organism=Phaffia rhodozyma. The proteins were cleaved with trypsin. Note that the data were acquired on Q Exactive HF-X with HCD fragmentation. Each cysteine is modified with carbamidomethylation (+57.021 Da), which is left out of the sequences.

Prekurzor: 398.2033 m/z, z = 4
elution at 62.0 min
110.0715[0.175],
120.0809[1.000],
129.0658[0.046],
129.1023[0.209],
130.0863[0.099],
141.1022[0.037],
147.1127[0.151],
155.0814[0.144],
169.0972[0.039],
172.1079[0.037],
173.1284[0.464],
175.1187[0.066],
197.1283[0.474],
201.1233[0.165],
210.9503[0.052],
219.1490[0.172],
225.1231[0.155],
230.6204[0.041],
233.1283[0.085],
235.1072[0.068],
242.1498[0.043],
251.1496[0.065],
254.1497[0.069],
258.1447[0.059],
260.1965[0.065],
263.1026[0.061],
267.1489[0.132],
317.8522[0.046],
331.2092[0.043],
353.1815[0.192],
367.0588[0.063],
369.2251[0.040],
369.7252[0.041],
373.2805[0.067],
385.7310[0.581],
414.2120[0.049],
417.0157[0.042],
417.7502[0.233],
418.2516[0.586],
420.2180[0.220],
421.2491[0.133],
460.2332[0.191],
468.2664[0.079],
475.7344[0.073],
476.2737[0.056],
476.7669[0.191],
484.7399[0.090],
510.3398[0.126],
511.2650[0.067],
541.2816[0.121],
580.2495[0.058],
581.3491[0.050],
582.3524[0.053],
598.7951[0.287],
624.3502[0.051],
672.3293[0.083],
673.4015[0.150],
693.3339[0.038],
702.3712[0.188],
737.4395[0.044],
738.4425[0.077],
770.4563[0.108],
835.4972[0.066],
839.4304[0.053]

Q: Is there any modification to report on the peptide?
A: No.

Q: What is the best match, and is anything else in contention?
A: VFFDIEHGGKPMGR
Reliability: almost certain
Lower-ranked matches: none close

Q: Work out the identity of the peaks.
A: 110.0715: immonium H; 120.0809: immonium F; 175.1187: y1; 219.1490: a2; 230.6204: y4++; 420.2180: y8++; 460.2332: y4; 475.7344: y9-H2O++; 484.7399: y9++; 541.2816: y10++; 598.7951: y11++; 672.3293: y12++; 702.3712: y7; 839.4304: y8

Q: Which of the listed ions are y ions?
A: y1, y4, y7, y8, y9, y10, y11 and y12.

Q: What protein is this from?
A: Peptidyl-prolyl cis-trans isomerase (A0A0F7SPJ9), residues 38 to 51.

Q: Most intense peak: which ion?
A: The m/z 120.0809 peak is immonium F, meaning the immonium ion of phenylalanine.